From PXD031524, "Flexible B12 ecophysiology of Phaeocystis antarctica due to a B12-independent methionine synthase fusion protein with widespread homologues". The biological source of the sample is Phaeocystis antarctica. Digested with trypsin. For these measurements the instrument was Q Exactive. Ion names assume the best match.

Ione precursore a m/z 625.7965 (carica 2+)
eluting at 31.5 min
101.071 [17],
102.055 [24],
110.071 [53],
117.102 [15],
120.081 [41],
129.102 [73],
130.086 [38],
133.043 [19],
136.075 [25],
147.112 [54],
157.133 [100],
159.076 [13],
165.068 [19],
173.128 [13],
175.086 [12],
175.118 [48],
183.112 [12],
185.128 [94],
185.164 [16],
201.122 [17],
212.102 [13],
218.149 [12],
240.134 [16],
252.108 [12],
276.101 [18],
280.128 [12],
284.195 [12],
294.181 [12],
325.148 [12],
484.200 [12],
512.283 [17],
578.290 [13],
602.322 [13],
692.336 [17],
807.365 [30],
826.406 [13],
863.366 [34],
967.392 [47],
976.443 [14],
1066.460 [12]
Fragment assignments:
- y1, 147.112
- y6, 578.290
- y7, 692.336
- y8, 807.365
- y9, 967.392
- y9(2+), 484.200
- y10, 1066.460
- b2, 185.128
- b3, 284.195
- y1-18, 129.102
- y1-17, 130.086
- a2, 157.133
- int SGM, 276.101
- immonium C(cam), 133.043
Suggested sequence: ALVC(cam)DNGSGMVK [almost certain]
Calculated monoisotopic mass: 1249.5795 Da
Matched intensity: 52%
Bonds covered: 6 of 11
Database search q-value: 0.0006
Source protein: Actin (PANT1444_LOCUS18605, A0A6T7U5C1)
Residues: 8-19
Organism: Phaeocystis antarctica
Residues the ladder does not order: A1-L2, G7-V11